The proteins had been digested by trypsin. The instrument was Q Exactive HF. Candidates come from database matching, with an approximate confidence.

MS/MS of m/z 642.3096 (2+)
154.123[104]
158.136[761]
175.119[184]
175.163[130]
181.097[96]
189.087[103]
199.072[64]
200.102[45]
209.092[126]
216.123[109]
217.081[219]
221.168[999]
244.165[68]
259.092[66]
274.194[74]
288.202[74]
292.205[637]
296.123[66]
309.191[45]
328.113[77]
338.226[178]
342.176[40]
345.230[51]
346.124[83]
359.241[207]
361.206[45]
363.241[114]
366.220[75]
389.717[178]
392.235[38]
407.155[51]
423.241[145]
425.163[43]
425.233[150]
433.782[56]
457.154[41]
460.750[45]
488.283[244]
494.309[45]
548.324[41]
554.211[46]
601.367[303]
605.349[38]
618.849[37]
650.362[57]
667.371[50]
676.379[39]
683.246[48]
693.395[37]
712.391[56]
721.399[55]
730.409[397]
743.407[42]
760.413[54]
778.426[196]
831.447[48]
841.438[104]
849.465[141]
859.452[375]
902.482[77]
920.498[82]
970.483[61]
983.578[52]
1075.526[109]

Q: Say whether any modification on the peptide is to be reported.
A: Yes (cyclisation to pyroglutamate on the N-terminus).

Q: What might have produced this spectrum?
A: (pyro)-QPSEEELEALR
Assignment confidence: secure, 99%

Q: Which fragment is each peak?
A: 175.119: y1, 181.097: a2, 209.092: b2, 288.202: y2, 296.123: b3, 328.113: int. SEE-H2O, 346.124: int. SEE, 359.241: y3, 407.155: b4-H2O, 425.163: b4, 488.283: y4, 554.211: b5, 601.367: y5, 683.246: b6, 730.409: y6, 841.438: y7-H2O, 859.452: y7, 970.483: y8-H2O, 1075.526: y9

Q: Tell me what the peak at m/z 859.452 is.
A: For m/z 859.452, the assignment is y7: the last 7 residues (EELEALR), charge 1+.

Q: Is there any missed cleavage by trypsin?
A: Zero.